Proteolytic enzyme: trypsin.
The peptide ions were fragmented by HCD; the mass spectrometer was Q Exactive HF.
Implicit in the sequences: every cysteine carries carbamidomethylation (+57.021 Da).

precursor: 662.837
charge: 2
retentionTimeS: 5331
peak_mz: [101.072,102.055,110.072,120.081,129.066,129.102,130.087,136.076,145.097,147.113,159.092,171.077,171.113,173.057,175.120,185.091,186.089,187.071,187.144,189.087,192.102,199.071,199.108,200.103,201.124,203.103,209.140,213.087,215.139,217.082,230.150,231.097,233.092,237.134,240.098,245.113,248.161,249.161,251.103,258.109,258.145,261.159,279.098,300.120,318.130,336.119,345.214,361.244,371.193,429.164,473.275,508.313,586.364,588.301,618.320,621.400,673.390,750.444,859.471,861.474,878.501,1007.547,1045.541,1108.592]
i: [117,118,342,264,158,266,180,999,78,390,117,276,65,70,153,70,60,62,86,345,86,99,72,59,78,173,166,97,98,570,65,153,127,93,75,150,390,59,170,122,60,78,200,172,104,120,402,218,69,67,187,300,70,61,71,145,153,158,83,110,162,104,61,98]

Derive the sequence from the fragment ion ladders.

The precursor ion (m/z 662.837, charge 2+) has a neutral mass of 1323.659 Da.

We read the y series from the C-terminus, starting from water plus a proton (19.018):
y1 147.113: +128.095 = K
y2 248.161: +101.048 = T
y3 361.244: +113.083 = L/I
y4 508.313: +147.069 = F
y5 621.400: +113.087 = L/I
y6 750.444: +129.044 = E
y7 878.501: +128.057 = Q
y8 1007.547: +129.046 = E
y9 1108.592: +101.045 = T
From the final y ion to the whole peptide (MH+): 216.07 = perhaps D + T, or E + S (order unknown)

Start at 1.007 (a proton) and follow the b series from the N-terminus:
b2 217.082: +216.075 = perhaps D + T, or E + S (order unknown)
b3 318.130: +101.048 = T

Reading, N- to C-terminus: [gap 216.075]TEQELFLTK (unresolved stretches are given as masses). Mass does not tell L from I, so L stands for either.

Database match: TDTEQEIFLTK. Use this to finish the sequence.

TD weighs 216.075, for the gap of 216.075.
Its calculated mass is 1323.656 Da, and the precursor gives 1323.659.

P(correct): 0.99
Fragment ions: 101.072 imm. Q | 102.055 imm. E | 120.081 imm. F | 129.102 y1-H2O | 130.087 y1-NH3 | 147.113 y1 | 189.087 a2 | 199.071 b2-H2O | 217.082 b2 | 230.150 y2-H2O | 248.161 y2 | 300.120 b3-H2O | 318.130 b3 | 361.244 y3 | 371.193 internal-QEI | 429.164 b4-H2O | 508.313 y4 | 621.400 y5 | 750.444 y6 | 861.474 y7-NH3 | 878.501 y7 | 1007.547 y8 | 1108.592 y9